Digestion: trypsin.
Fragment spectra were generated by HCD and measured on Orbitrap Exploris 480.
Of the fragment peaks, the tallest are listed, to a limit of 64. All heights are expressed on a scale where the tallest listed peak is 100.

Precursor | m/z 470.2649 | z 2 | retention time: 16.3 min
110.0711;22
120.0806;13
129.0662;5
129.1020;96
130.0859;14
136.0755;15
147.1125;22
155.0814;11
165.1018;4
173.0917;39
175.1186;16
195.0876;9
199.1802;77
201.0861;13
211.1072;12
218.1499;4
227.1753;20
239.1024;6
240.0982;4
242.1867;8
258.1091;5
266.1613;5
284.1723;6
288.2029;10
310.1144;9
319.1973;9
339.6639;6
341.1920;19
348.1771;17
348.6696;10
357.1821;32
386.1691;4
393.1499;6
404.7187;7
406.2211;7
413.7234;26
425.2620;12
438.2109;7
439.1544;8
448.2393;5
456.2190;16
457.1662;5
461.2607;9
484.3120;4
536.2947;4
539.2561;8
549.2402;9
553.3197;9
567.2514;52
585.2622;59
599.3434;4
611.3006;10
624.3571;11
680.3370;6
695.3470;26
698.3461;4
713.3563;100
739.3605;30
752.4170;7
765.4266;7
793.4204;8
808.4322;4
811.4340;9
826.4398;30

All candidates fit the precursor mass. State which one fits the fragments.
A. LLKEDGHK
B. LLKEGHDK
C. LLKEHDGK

LLKEDGHK, labeled A. Matched ions (b and y): 13 for A, 10 for B and 10 for C.

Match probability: 0.99
Marked peaks: [(713.3563, "y6"), (129.1020, "y1-H2O"), (199.1802, "a2"), (585.2622, "y5"), (567.2514, "y5-H2O"), (357.1821, "y6 2+"), (826.4398, "y7"), (695.3470, "y6-H2O"), (413.7234, "y7 2+"), (147.1125, "y1"), (110.0711, "H immonium"), (227.1753, "b2"), (341.1920, "y3"), (348.1771, "y6-H2O 2+"), (456.2190, "y4"), (130.0859, "y1-NH3"), (348.6696, "y6-NH3 2+"), (195.0876, "GH internal"), (461.2607, "prec-H2O 2+"), (310.1144, "DGH internal"), (242.1867, "LK internal"), (439.1544, "EDGH internal"), (793.4204, "b7"), (404.7187, "y7-H2O 2+"), (765.4266, "a7"), (438.2109, "y4-H2O"), (284.1723, "y2"), (266.1613, "y2-H2O"), (808.4322, "y7-H2O"), (599.3434, "b5"), (484.3120, "b4")]